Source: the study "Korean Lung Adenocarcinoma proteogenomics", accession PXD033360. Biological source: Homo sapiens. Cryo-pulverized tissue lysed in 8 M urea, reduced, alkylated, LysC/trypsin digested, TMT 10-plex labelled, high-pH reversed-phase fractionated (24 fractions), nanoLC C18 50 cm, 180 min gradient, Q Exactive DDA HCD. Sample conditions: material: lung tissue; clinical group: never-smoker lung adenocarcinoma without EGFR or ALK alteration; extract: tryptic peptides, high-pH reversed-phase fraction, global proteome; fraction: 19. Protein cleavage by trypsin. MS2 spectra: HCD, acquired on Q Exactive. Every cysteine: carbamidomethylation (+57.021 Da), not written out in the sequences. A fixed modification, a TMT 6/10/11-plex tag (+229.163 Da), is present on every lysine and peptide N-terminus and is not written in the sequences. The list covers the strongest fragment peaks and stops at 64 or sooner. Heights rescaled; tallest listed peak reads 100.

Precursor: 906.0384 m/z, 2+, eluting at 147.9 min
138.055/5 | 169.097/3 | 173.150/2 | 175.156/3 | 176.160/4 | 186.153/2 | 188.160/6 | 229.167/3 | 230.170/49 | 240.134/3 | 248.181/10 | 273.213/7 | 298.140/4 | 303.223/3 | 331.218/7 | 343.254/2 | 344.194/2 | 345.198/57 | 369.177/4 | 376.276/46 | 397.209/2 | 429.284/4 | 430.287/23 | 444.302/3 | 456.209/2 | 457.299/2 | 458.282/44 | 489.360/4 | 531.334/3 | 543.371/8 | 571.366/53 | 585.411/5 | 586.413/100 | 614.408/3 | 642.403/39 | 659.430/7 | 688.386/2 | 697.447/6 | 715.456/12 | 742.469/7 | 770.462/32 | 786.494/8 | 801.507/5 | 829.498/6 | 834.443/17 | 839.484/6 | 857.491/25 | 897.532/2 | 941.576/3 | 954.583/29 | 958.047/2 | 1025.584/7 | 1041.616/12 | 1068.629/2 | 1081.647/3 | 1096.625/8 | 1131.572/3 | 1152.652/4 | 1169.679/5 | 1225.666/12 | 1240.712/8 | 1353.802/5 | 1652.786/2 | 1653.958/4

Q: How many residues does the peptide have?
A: A total of 13 residues.

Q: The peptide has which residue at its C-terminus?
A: K (lysine).

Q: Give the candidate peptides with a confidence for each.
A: DILAQSPAAEPLK
Estimated confidence: very high

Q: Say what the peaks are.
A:
internal-PA: 169.097
whole tag: 230.170
internal-PAA: 240.134
internal-AEP: 298.140
b(1): 345.198
internal-PAAE: 369.177
y(1): 376.276
a(2): 430.287
b(2): 458.282
y(2): 489.360
a(3): 543.371
b(3): 571.366
y(3): 586.413
a(4): 614.408
b(4): 642.403
y(4)-18: 697.447
y(4): 715.456
a(5): 742.469
b(5): 770.462
y(5): 786.494
a(6): 829.498
b(6)-18: 839.484
b(6): 857.491
p-17(2+): 897.532
y(7): 954.583
b(8): 1025.584
y(8): 1041.616
a(9): 1068.629
b(9): 1096.625
y(9)-17: 1152.652
y(9): 1169.679
b(10): 1225.666
y(10): 1240.712
y(11): 1353.802